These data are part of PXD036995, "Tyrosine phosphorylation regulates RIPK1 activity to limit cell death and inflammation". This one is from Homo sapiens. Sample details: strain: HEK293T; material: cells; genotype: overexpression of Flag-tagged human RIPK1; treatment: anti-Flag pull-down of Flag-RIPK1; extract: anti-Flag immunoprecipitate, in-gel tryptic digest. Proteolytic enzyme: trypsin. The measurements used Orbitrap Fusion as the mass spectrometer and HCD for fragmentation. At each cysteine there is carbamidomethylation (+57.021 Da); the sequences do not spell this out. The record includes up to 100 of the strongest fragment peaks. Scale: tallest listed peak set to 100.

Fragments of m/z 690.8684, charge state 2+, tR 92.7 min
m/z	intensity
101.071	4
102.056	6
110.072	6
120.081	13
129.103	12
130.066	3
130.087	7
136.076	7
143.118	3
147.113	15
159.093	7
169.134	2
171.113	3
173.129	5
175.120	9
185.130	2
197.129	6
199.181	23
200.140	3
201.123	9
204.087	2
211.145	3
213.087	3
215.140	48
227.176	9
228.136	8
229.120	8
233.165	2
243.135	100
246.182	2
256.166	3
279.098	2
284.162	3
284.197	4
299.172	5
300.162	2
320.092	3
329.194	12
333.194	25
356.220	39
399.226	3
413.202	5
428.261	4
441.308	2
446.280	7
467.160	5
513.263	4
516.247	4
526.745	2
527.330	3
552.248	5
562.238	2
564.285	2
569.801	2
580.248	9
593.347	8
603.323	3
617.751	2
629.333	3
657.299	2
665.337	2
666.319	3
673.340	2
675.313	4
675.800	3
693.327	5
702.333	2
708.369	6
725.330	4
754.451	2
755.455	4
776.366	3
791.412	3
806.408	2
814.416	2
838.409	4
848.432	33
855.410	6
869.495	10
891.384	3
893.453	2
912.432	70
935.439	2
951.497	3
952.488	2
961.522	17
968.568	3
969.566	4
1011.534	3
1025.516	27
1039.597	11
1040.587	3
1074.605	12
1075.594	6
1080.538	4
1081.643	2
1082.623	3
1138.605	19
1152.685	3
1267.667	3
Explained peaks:
mz,ion
147.11,y1 +K
333.19,y2 +W
446.28,y3 +I
593.35,y4 +F
708.37,y5 +D
855.41,y6 +M[+15.9949]
912.43,y7 +G
1025.52,y8 +I
513.26,y8 2+
1138.61,y9 +L
569.80,y9 2+
243.14,b2 +LE
356.22,b3 +L
129.10,y1-H2O
130.09,y1-NH3
791.41,y6-CH4SO
848.43,y7-CH4SO
961.52,y8-CH4SO
1074.61,y9-CH4SO
215.14,a2
143.12,IG-CO internal
171.11,IG internal
199.18,LI-CO internal
227.18,LI internal
284.20,LIG internal
320.09,GM[+15.9949]D internal
467.16,GM[+15.9949]DF internal
102.06,immonium E
120.08,immonium F
159.09,immonium W
Possible peptides:
1. LELIGM[+15.9949]DFIWK, 99%
PTMs: oxidation on M6
Molecular formula: C66H101N13O17S
Calculated monoisotopic mass: 1379.7159 Da
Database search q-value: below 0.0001
From protein: Ubiquitin carboxyl-terminal hydrolase 24 (USP24, Q9UPU5)
Protein positions: 818-828
Protein's organism: Homo sapiens
Measured neutral mass: 1379.722 Da